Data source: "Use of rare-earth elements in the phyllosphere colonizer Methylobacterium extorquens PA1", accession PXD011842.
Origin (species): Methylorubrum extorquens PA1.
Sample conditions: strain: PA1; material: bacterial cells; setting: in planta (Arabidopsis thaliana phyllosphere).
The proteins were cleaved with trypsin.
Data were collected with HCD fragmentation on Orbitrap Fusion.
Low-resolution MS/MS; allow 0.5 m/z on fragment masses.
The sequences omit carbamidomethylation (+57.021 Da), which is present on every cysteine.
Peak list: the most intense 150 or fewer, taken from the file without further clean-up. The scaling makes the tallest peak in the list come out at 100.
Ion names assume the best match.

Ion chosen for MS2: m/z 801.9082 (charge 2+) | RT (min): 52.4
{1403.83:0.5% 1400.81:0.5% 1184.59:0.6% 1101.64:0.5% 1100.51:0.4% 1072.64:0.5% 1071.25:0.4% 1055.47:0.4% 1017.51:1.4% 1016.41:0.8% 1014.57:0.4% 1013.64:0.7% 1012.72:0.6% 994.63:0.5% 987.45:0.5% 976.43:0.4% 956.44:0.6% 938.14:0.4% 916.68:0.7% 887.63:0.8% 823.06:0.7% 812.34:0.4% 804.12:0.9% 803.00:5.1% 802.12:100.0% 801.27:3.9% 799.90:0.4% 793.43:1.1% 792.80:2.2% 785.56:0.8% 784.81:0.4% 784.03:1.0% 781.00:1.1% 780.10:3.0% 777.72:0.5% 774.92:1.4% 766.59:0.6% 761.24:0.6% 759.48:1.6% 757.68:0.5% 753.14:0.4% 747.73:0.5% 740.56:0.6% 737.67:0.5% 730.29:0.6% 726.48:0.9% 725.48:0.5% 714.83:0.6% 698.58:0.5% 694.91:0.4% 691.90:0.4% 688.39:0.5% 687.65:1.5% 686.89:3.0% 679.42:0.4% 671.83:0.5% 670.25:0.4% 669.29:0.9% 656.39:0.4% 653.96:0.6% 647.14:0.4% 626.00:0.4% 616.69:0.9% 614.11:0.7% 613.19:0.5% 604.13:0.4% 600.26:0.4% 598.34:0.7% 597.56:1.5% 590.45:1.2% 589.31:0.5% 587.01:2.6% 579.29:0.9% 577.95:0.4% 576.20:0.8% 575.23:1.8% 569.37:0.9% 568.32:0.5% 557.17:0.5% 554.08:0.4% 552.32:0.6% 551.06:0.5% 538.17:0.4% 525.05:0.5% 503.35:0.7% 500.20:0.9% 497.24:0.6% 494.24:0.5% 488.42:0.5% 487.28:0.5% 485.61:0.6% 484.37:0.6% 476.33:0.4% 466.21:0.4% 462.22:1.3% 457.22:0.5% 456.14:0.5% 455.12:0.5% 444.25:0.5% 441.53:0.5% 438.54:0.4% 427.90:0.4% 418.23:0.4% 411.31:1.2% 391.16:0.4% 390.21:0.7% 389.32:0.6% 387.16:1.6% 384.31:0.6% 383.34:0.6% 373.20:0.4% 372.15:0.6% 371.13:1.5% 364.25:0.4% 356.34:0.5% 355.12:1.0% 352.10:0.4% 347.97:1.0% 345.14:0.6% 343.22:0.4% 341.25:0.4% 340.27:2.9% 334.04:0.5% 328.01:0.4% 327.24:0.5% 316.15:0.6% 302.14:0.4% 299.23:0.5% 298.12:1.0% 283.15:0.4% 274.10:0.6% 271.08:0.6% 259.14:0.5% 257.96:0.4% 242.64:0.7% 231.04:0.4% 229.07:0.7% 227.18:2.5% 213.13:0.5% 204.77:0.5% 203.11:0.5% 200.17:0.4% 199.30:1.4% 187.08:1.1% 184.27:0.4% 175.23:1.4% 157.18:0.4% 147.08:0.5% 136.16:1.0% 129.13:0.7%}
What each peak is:
y1-H2O+	157.18
y1+	175.23
a2+	203.11
b2-H2O+	213.13
b2+	231.04
a3+	274.10
b3+	302.14
y4+	390.21
y5+	503.35
b5-H2O+	569.37
y11++	587.01
y13++	686.89
a6+	688.39
p-H2O++	792.80
y9+	887.63
b9+	987.45
b10+	1100.51
Plausible peptides: {"TEAEREAEAIISGAR": "almost certain"}
Modifications: none; Elemental formula: C65H111N21O26; Matched intensity: 8%; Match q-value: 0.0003; Protein: ATP synthase subunit b 1 (atpF1, A9VYW7); Protein positions: 66-80; Taxon: Methylorubrum extorquens; Observed mass: 1601.802 Da